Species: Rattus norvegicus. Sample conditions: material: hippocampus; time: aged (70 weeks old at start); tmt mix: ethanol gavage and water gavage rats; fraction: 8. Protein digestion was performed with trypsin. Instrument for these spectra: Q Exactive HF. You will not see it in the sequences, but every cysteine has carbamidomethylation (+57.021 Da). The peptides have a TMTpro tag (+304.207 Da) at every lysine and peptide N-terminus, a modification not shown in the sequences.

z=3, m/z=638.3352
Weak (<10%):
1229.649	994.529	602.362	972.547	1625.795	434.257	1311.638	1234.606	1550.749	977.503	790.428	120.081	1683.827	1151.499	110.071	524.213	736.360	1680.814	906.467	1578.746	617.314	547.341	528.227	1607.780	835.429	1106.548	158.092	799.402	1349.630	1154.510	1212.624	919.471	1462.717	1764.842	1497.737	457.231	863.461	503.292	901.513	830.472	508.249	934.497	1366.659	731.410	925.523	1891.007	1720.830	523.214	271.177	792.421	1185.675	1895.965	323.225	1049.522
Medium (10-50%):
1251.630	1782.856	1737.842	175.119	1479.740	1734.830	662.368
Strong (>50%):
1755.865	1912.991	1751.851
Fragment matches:
y1-NH3	158.092
y1	175.119
y2-NH3	271.177
b1	434.257
y4	503.292
b2	547.341
y5	602.362
y11-H2O++	617.314
b3	662.368
y6	731.410
b4	790.428
y7	830.472
y8	901.513
y9	972.547
y10-NH3	1106.548
y11-NH3	1234.606
y11	1251.630
b9	1311.638
y12-NH3	1349.630
y12	1366.659
y13-NH3	1462.717
y13	1479.740
b11	1497.737
b12-H2O	1607.780
b12	1625.795
precursor	1912.991
What it could be:
  EIDQEAAVEVSQLR + a sodium ion in place of a proton (+21.982 Da) (site open) (prob. 0.90)